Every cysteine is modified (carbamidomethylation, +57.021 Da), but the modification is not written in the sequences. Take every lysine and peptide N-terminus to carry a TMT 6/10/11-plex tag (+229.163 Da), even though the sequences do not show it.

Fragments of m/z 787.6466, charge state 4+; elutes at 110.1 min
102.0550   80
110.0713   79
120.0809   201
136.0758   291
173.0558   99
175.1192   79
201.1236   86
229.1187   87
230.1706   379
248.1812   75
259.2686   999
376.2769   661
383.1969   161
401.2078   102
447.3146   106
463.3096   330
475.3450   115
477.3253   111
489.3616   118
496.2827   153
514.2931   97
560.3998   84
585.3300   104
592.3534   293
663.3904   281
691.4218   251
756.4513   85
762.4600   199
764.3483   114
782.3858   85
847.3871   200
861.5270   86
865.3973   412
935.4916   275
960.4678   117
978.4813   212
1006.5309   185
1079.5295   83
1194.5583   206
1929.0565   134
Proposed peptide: GM(ox)SQDTITDLATEIGSYLAN(deam)EVESK, highly likely
PTMs: oxidation on M2 and deamidation on N20 | Calculated monoisotopic mass: 3146.5583 Da | Error: -0.3 ppm | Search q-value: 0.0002 | Protein: Uncharacterized protein YmfJ (ymfJ, O31768)
Assigned peaks: y1 (376.28); y2 (463.31); y3 (592.35); y4 (691.42); y6 (935.49); y7 (1006.53); b5 (764.35); b6 (865.40); b7 (978.48); b8 (1079.53); b9 (1194.56); b6-H2O (847.39); b7-H2O (960.47); internal DL-CO (201.12); internal DL (229.12); internal TDLA (401.21); E immonium (102.06); Y immonium (136.08); cleaved tag (230.17)

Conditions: The material is from Bacillus subtilis PY79. Sample conditions: strain: PY79; material: mature spores; extract: high pH reversed-phase peptide fraction; fraction: 3. Protease for the digest: trypsin. The spectra were recorded on Orbitrap Fusion.